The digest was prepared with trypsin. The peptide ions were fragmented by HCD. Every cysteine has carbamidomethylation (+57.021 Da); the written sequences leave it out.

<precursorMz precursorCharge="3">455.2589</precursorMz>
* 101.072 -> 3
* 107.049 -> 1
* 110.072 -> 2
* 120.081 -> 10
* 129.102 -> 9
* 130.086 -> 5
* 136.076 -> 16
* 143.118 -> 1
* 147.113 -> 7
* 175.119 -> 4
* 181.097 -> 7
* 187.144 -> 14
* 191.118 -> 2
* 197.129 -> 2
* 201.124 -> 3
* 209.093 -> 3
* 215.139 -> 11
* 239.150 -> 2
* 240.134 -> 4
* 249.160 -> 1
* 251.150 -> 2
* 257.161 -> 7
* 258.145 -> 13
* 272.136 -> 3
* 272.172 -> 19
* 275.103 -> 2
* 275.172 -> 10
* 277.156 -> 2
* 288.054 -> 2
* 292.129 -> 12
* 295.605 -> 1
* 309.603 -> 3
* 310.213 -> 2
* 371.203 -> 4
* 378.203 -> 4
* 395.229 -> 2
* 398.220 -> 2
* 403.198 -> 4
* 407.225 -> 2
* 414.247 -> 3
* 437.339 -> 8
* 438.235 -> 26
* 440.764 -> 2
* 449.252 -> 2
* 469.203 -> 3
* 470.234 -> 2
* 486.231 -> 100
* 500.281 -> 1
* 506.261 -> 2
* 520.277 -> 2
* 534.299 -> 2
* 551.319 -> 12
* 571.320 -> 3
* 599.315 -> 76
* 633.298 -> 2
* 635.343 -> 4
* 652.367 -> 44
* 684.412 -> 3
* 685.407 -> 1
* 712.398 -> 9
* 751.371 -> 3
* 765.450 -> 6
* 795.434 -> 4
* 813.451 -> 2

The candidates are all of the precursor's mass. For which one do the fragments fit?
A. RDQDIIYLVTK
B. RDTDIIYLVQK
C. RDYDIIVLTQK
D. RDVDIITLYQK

RDVDIITLYQK (D).

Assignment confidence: 99%
Annotation: imm Q (101.072) | y1-H2O (129.102) | y1-NH3 (130.086) | imm Y (136.076) | y1 (147.113) | internal IT-CO (187.144) | internal IT-H2O (197.129) | internal IT (215.139) | internal LY-CO (249.160) | y2-H2O (257.161) | y2-NH3 (258.145) | b2 (272.136) | y2 (275.172) | internal LY (277.156) | internal YQ (292.129) | b3 (371.203) | internal TLY (378.203) | b7-H2O++ (398.220) | b7++ (407.225) | y3 (438.235) | precursor-H2O+++ (449.252) | b4-NH3 (469.203) | b4 (486.231) | internal TLYQ (506.261) | y4 (551.319) | a5 (571.320) | b5 (599.315) | y5-NH3 (635.343) | y5 (652.367) | b6 (712.398) | y6 (765.450) | b7-H2O (795.434) | b7 (813.451)